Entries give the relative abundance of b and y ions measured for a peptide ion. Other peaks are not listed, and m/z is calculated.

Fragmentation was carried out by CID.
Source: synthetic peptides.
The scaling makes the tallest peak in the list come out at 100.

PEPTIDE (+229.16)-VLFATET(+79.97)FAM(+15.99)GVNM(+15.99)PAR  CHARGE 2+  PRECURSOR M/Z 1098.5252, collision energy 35
• 329.239: 19.0 [b1]
• 343.209: 29.0 [y3]
• 442.323: 51.0 [b2]
• 454.210: 4.0 [y8^2+]
• 489.728: 8.0 [y9^2+]
• 490.244: 13.0 [y4]
• 563.263: 6.0 [y10^2+]
• 589.391: 65.0 [b3]
• 604.287: 33.0 [y5]
• 653.770: 3.0 [y11^2+]
• 660.428: 58.0 [b4]
• 703.356: 11.0 [y6]
• 718.291: 21.0 [y12^2+]
• 760.377: 46.0 [y7]
• 761.476: 52.0 [b5]
• 768.815: 7.0 [y13^2+]
• 804.333: 8.0 [y14^2+]
• 877.868: 12.0 [y15^2+]
• 890.518: 71.0 [b6]
• 907.412: 36.0 [y8]
• 934.410: 11.0 [y16^2+]
• 978.450: 45.0 [y9]
• 1071.532: 12.0 [b7]
• 1125.518: 100.0 [y10]
• 1218.601: 11.0 [b8]
• 1289.638: 41.0 [b9]
• 1306.532: 20.0 [y11]
• 1435.575: 10.0 [y12]
• 1436.673: 19.0 [b10]
• 1493.695: 11.0 [b11]
• 1536.622: 23.0 [y13]
• 1592.763: 39.0 [b12]
• 1607.659: 14.0 [y14]
• 1706.806: 20.0 [b13]
• 1754.728: 13.0 [y15]
• 1853.842: 12.0 [b14]
• 1867.812: 14.0 [y16]

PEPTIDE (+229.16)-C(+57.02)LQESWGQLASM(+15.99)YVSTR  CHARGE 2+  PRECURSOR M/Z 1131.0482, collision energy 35
• 390.201: 10.0 [b1]
• 631.344: 20.0 [b3]
• 760.386: 30.0 [b4]
• 847.418: 20.0 [b5]
• 859.398: 10.0 [y7]
• 930.435: 10.0 [y8]
• 1033.497: 20.0 [b6]
• 1043.519: 10.0 [y9]
• 1090.519: 100.0 [b7]
• 1218.578: 20.0 [b8]
• 1228.599: 10.0 [y11]
• 1331.661: 20.0 [b9]
• 1402.699: 20.0 [b10]
• 1501.710: 10.0 [y13]

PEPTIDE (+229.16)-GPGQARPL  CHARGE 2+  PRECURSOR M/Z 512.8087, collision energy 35
• 229.155: 15.0 [y2]
• 287.192: 9.0 [b1]
• 321.190: 1.0 [y6^2+]
• 369.716: 1.0 [y7^2+]
• 384.244: 12.0 [b2]
• 385.256: 5.0 [y3]
• 398.735: 71.0 [b6^2+]
• 441.266: 4.0 [b3]
• 447.261: 7.0 [b7^2+]
• 456.293: 100.0 [y4]
• 569.324: 15.0 [b4]
• 640.362: 12.0 [b5]
• 641.373: 7.0 [y6]
• 738.426: 14.0 [y7]
• 796.463: 6.0 [b6]

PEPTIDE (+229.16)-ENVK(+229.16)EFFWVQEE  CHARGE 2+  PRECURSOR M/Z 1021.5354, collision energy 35
• 359.213: 4.0 [b1]
• 405.162: 2.0 [y3]
• 473.256: 4.0 [b2]
• 504.230: 1.0 [y4]
• 572.324: 5.0 [b3]
• 603.350: 15.0 [b6^2+]
• 676.884: 56.0 [b7^2+]
• 690.309: 3.0 [y5]
• 769.924: 79.0 [b8^2+]
• 785.411: 5.0 [y10^2+]
• 819.458: 100.0 [b9^2+]
• 837.378: 3.0 [y6]
• 842.433: 7.0 [y11^2+]
• 883.488: 81.0 [b10^2+]
• 929.582: 10.0 [b4]
• 948.009: 85.0 [b11^2+]
• 984.446: 10.0 [y7]
• 1058.625: 11.0 [b5]
• 1113.489: 1.0 [y8]
• 1205.693: 11.0 [b6]
• 1352.761: 15.0 [b7]
• 1470.747: 3.0 [y9]
• 1538.841: 7.0 [b8]
• 1569.815: 1.0 [y10]
• 1637.909: 8.0 [b9]
• 1683.858: 2.0 [y11]

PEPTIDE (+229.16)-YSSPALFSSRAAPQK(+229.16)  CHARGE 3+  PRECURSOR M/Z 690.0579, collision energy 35
• 301.197: 12.8 [y3^2+]
• 376.276: 28.2 [y1]
• 393.234: 25.6 [b1]
• 480.266: 20.5 [b2]
• 493.801: 5.1 [y7^2+]
• 504.334: 7.7 [y2]
• 537.317: 5.1 [y8^2+]
• 567.298: 23.1 [b3]
• 601.387: 94.9 [y3]
• 610.851: 23.1 [y9^2+]
• 663.356: 59.0 [b10^2+]
• 664.350: 33.3 [b4]
• 672.424: 41.0 [y4]
• 698.875: 10.3 [b11^2+]
• 702.912: 5.1 [y11^2+]
• 734.393: 28.2 [b12^2+]
• 735.387: 28.2 [b5]
• 743.461: 33.3 [y5]
• 751.438: 35.9 [y12^2+]
• 782.920: 5.1 [b13^2+]
• 794.954: 33.3 [y13^2+]
• 838.470: 100.0 [y14^2+]
• 846.949: 30.8 [b14^2+]
• 848.472: 43.6 [b6]
• 995.540: 20.5 [b7]
• 1073.626: 5.1 [y8]
• 1082.572: 5.1 [b8]
• 1220.695: 5.1 [y9]
• 1404.816: 2.6 [y11]
• 1467.779: 5.1 [b12]

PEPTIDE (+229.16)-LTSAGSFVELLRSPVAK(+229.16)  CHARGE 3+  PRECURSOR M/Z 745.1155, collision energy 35
• 322.221: 1.4 [y4^2+]
• 343.254: 16.7 [b1]
• 365.737: 1.4 [y5^2+]
• 376.276: 13.9 [y1]
• 443.787: 2.8 [y6^2+]
• 444.302: 8.3 [b2]
• 447.313: 15.3 [y2]
• 500.329: 2.8 [y7^2+]
• 531.334: 9.7 [b3]
• 546.381: 5.6 [y3]
• 556.871: 51.4 [y8^2+]
• 602.371: 6.9 [b4]
• 621.393: 4.2 [y9^2+]
• 643.434: 43.1 [y4]
• 659.393: 6.9 [b5]
• 670.927: 2.8 [y10^2+]
• 730.466: 45.8 [y5]
• 752.440: 12.5 [b12^2+]
• 787.977: 6.9 [y12^2+]
• 795.956: 12.5 [b13^2+]
• 816.488: 18.1 [y13^2+]
• 844.483: 1.4 [b14^2+]
• 852.006: 8.3 [y14^2+]
• 886.567: 4.2 [y6]
• 893.493: 15.3 [b7]
• 894.017: 9.7 [b15^2+]
• 895.522: 18.1 [y15^2+]
• 929.535: 16.7 [b16^2+]
• 946.046: 100.0 [y16^2+]
• 992.561: 8.3 [b8]
• 999.651: 1.4 [y7]
• 1112.735: 2.8 [y8]
• 1121.604: 22.2 [b9]
• 1234.688: 5.6 [b10]
• 1241.778: 1.4 [y9]
• 1347.772: 4.2 [b11]
• 1487.915: 1.4 [y11]

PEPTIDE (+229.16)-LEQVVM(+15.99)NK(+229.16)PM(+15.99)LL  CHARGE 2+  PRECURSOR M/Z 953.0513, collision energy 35
• 343.254: 7.1 [b1]
• 472.297: 28.6 [b2]
• 489.274: 21.4 [y4]
• 600.355: 28.6 [b3]
• 699.424: 57.1 [b4]
• 708.918: 100.0 [b8^2+]
• 798.492: 64.3 [b5]
• 830.962: 50.0 [b10^2+]
• 846.532: 21.4 [y5]
• 887.504: 64.3 [b11^2+]
• 1059.571: 14.3 [b7]
• 1107.610: 21.4 [y7]
• 1206.679: 14.3 [y8]
• 1305.747: 7.1 [y9]
• 1416.828: 42.8 [b8]
• 1433.806: 7.1 [y10]
• 1562.848: 7.1 [y11]

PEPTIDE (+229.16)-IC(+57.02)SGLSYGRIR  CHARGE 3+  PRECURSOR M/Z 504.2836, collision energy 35
• 175.119: 16.7 [y1]
• 222.656: 8.3 [y3^2+]
• 332.698: 8.3 [y5^2+]
• 343.254: 16.7 [b1]
• 376.214: 33.3 [y6^2+]
• 432.756: 16.7 [y7^2+]
• 461.267: 16.7 [y8^2+]
• 584.798: 33.3 [y10^2+]
• 590.317: 25.0 [b3]
• 612.324: 91.7 [b9^2+]
• 647.338: 100.0 [b4]
• 664.389: 16.7 [y5]
• 668.866: 41.7 [b10^2+]
• 751.421: 16.7 [y6]
• 760.422: 33.3 [b5]
• 847.455: 16.7 [b6]

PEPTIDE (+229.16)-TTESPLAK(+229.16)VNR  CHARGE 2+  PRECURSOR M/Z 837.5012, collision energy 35
• 289.162: 3.0 [y2]
• 331.218: 18.0 [b1]
• 388.230: 9.0 [y3]
• 408.766: 2.0 [y5^2+]
• 432.266: 13.0 [b2]
• 513.835: 9.0 [y7^2+]
• 557.351: 53.0 [y8^2+]
• 561.308: 87.0 [b3]
• 621.872: 5.0 [y9^2+]
• 643.890: 12.0 [b8^2+]
• 648.340: 55.0 [b4]
• 672.396: 17.0 [y10^2+]
• 693.424: 24.0 [b9^2+]
• 745.488: 18.0 [y4]
• 750.445: 30.0 [b10^2+]
• 816.525: 64.0 [y5]
• 858.477: 6.0 [b6]
• 929.609: 13.0 [y6]
• 1026.662: 74.0 [y7]
• 1113.694: 100.0 [y8]
• 1242.737: 25.0 [y9]
• 1286.772: 13.0 [b8]
• 1343.784: 41.0 [y10]
• 1385.840: 10.0 [b9]
• 1499.883: 39.0 [b10]

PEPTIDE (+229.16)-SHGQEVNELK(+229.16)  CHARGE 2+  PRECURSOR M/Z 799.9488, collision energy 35
• 317.202: 33.0 [b1]
• 376.276: 83.0 [y1]
• 384.696: 2.0 [b5^2+]
• 434.230: 2.0 [b6^2+]
• 454.261: 45.0 [b2]
• 480.782: 3.0 [y6^2+]
• 489.360: 94.0 [y2]
• 491.251: 5.0 [b7^2+]
• 511.283: 20.0 [b3]
• 544.811: 1.0 [y7^2+]
• 555.773: 9.0 [b8^2+]
• 612.315: 10.0 [b9^2+]
• 618.402: 37.0 [y3]
• 639.341: 41.0 [b4]
• 641.851: 75.0 [y9^2+]
• 732.445: 93.0 [y4]
• 768.384: 94.0 [b5]
• 831.514: 82.0 [y5]
• 867.452: 50.0 [b6]
• 960.556: 50.0 [y6]
• 981.495: 34.0 [b7]
• 1088.615: 27.0 [y7]
• 1110.538: 92.0 [b8]
• 1145.636: 100.0 [y8]
• 1223.622: 67.0 [b9]
• 1282.695: 41.0 [y9]

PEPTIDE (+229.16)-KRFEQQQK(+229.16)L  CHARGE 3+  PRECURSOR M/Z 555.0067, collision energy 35
• 257.687: 13.9 [b2^2+]
• 331.221: 11.1 [b3^2+]
• 373.242: 5.6 [y4^2+]
• 395.742: 83.3 [b4^2+]
• 437.271: 8.3 [y5^2+]
• 459.772: 33.3 [b5^2+]
• 489.360: 91.7 [y2]
• 501.793: 47.2 [y6^2+]
• 514.366: 11.1 [b2]
• 523.801: 50.0 [b6^2+]
• 575.327: 5.6 [y7^2+]
• 587.830: 22.2 [b7^2+]
• 617.418: 69.4 [y3]
• 653.377: 2.8 [y8^2+]
• 745.477: 100.0 [y4]
• 790.477: 8.3 [b4]
• 873.536: 38.9 [y5]
• 918.536: 2.8 [b5]
• 1002.578: 8.3 [y6]
• 1046.594: 2.8 [b6]
• 1149.646: 5.6 [y7]
• 1174.653: 2.8 [b7]

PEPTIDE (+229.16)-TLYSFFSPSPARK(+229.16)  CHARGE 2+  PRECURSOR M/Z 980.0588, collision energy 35
• 331.218: 23.0 [b1]
• 376.276: 33.0 [y1]
• 442.779: 4.0 [y6^2+]
• 444.302: 41.0 [b2]
• 486.295: 6.0 [y7^2+]
• 532.377: 3.0 [y2]
• 559.830: 3.0 [y8^2+]
• 603.414: 3.0 [y3]
• 607.365: 50.0 [b3]
• 633.364: 5.0 [y9^2+]
• 676.880: 23.0 [y10^2+]
• 694.397: 54.0 [b4]
• 700.467: 21.0 [y4]
• 758.411: 12.0 [y11^2+]
• 787.499: 8.0 [y5]
• 792.425: 35.0 [b12^2+]
• 814.954: 22.0 [y12^2+]
• 841.466: 45.0 [b5]
• 884.552: 100.0 [y6]
• 988.534: 42.0 [b6]
• 1075.566: 67.0 [b7]
• 1118.652: 62.0 [y8]
• 1172.619: 4.0 [b8]
• 1259.651: 21.0 [b9]
• 1265.720: 42.0 [y9]
• 1352.752: 72.0 [y10]
• 1427.741: 4.0 [b11]
• 1515.816: 43.0 [y11]
• 1583.842: 21.0 [b12]
• 1628.900: 26.0 [y12]

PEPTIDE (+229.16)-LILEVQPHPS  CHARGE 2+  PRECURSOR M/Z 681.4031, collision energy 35
• 203.103: 3.8 [y2]
• 343.254: 29.5 [b1]
• 437.214: 11.5 [y4]
• 456.338: 24.4 [b2]
• 565.273: 1.3 [y5]
• 569.422: 20.5 [b3]
• 580.355: 73.1 [b8^2+]
• 628.882: 82.0 [b9^2+]
• 664.341: 7.7 [y6]
• 698.465: 24.4 [b4]
• 793.384: 11.5 [y7]
• 797.533: 16.7 [b5]
• 906.468: 11.5 [y8]
• 925.592: 100.0 [b6]
• 1019.552: 26.9 [y9]
• 1022.645: 2.6 [b7]
• 1159.704: 12.8 [b8]

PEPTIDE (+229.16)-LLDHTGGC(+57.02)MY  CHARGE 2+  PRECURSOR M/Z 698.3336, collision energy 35
• 313.122: 3.0 [y2]
• 343.254: 3.0 [b1]
• 405.240: 4.0 [b5^2+]
• 433.750: 2.0 [b6^2+]
• 456.338: 3.0 [b2]
• 462.261: 9.0 [b7^2+]
• 470.668: 6.0 [y8^2+]
• 473.152: 3.0 [y3]
• 530.174: 5.0 [y4]
• 542.276: 100.0 [b8^2+]
• 571.365: 21.0 [b3]
• 587.195: 2.0 [y5]
• 607.797: 61.0 [b9^2+]
• 688.243: 8.0 [y6]
• 708.424: 15.0 [b4]
• 809.472: 11.0 [b5]
• 825.302: 7.0 [y7]
• 866.493: 6.0 [b6]
• 923.515: 9.0 [b7]
• 940.329: 3.0 [y8]
• 1053.413: 2.0 [y9]
• 1083.545: 3.0 [b8]